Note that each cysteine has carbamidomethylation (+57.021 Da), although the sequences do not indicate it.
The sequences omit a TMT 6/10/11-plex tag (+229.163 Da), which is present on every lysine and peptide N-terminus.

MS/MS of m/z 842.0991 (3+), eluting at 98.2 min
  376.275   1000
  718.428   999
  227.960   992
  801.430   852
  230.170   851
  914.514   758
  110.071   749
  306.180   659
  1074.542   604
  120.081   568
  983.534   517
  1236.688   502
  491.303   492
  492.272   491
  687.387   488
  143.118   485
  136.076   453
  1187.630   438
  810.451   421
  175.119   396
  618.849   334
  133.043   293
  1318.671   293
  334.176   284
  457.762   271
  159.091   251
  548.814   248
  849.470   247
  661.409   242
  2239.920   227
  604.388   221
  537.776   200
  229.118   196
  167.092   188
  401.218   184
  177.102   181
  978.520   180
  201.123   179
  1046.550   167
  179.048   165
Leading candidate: LGGTENLCLMVEEMGGLDK
Estimated confidence: 0.99
Molecular formula: C101[13C]8H184N24[15N]2O35S3
Intensity explained: 47%
Bond coverage: 13 of 18
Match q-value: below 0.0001
Explained peaks:
mz,ion
376.275,y1 +K
491.303,y2 +D
604.388,y3 +L
661.409,y4 +G
718.428,y5 +G
849.470,y6 +M
978.520,y7 +E
687.387,b5
801.430,b6 +N
914.514,b7 +L
1074.542,b8 +C
1187.630,b9 +L
1318.671,b10 +M
1046.550,a8
133.043,imm C(cam)
230.170,whole tag

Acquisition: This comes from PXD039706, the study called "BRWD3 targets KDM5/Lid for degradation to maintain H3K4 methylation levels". Sample from Drosophila melanogaster. Conditions of this sample: material: embryos; time: 18-24 h after egg laying; extract: anti-HA immunoprecipitation; mixed conditions: BRWD3-HA IP and Oregon-R control IP, 3 replicates each. Enzyme: trypsin. The spectra come from Orbitrap Fusion, and fragmentation was by HCD.